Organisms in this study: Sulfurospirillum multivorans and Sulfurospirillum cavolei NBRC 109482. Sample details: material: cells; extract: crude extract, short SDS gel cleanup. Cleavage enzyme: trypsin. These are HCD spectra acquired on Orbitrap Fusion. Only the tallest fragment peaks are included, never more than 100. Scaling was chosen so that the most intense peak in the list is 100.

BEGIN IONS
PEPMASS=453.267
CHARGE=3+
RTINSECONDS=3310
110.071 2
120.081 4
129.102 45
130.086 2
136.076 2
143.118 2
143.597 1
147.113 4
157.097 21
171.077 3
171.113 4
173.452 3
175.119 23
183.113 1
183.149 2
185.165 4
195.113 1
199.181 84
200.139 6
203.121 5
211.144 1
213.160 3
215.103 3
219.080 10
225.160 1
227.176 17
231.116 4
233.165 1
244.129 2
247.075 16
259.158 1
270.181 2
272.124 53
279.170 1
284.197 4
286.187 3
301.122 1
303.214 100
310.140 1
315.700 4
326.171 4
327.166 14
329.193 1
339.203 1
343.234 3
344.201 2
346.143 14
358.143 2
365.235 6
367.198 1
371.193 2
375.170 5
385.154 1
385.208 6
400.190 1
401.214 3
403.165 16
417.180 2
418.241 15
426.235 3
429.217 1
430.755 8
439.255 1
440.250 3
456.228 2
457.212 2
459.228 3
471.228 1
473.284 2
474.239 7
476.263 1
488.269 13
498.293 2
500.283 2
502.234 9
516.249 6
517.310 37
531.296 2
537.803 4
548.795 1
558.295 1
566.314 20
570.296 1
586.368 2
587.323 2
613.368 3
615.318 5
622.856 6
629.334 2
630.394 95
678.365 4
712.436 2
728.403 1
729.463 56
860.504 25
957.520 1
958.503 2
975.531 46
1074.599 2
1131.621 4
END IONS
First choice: LLGVDMVIVDKR
Confidence: 0.99
Formula: C60H108N16O17S; Bond coverage: 11 of 11; Protein: Ribose-phosphate pyrophosphokinase (prs, A0AA86AJZ7); Position in protein: 182-193
Fragment ions: 129.102 [int GV-CO], 143.118 [int LG-CO], 143.597 [y2-NH3²⁺], 157.097 [int GV], 171.113 [int LG], 175.119 [y1], 185.165 [int VI-CO], 199.181 [a2], 203.121 [int MV-CO], 213.160 [int VI], 215.103 [int VD], 219.080 [int DM-CO], 227.176 [b2], 231.116 [int MV], 244.129 [int DK], 247.075 [int DM], 259.158 [y4²⁺], 270.181 [int LGV], 272.124 [int GVD], 284.197 [b3], 286.187 [y2-NH3], 303.214 [y2], 315.700 [y5²⁺], 344.201 [int MVI], 346.143 [int VDM], 365.235 [y6²⁺], 385.208 [int LGVD], 401.214 [y3-NH3], 403.165 [int GVDM], 418.241 [y3], 430.755 [y7²⁺], 459.228 [int DMVI], 488.269 [y8²⁺], 498.293 [b5], 500.283 [y4-NH3], 517.310 [y4], 537.803 [y9²⁺], 566.314 [y10²⁺], 613.368 [y5-NH3], 622.856 [y11²⁺], 629.334 [b6], 630.394 [y5], 712.436 [y6-NH3], 728.403 [b7], 729.463 [y6], 860.504 [y7], 957.520 [y8-H2O], 958.503 [y8-NH3], 975.531 [y8], 1074.599 [y9], 1131.621 [y10]